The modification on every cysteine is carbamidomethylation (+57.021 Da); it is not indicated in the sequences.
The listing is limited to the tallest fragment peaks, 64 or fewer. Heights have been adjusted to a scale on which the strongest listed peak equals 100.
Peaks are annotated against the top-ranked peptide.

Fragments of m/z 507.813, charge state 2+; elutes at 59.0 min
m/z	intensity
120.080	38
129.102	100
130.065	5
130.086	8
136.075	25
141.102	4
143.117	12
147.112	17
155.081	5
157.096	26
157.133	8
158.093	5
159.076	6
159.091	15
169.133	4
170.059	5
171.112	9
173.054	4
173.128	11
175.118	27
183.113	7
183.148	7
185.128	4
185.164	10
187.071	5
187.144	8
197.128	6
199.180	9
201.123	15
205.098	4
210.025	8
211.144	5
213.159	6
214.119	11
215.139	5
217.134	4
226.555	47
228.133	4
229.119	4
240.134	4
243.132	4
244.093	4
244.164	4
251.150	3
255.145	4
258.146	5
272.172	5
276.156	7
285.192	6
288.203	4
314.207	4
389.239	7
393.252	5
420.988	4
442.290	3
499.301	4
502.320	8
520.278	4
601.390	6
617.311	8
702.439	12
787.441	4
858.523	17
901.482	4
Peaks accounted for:
| m/z | ion |
|---|---|
| 147.112 | y1 |
| 276.156 | y2 |
| 389.239 | y3 |
| 502.320 | y4 |
| 601.390 | y5 |
| 702.439 | y6 |
| 858.523 | y8 |
| 157.096 | b2 |
| 214.119 | b3 |
| 130.086 | y1-NH3 |
| 258.146 | y2-H2O |
| 129.102 | a2 |
| 499.301 | p-NH3²⁺ |
| 314.207 | internal TVL |
Rank 1: GVGVTVLLEK
Probability: 99%
Modifications: none | Molecular formula: C46H83N11O14 | Monoisotopic mass: 1013.6121 Da | Bonds covered: 8 of 9 | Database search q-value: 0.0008 | Precursor neutral mass: 1013.611 Da

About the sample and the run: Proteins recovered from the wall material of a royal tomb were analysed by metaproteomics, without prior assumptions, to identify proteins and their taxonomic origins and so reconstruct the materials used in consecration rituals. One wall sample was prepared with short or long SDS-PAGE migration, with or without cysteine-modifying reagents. Recorded for this sample: material: tomb wall material. For digestion, trypsin was used. Instrument of acquisition: Orbitrap Exploris 480.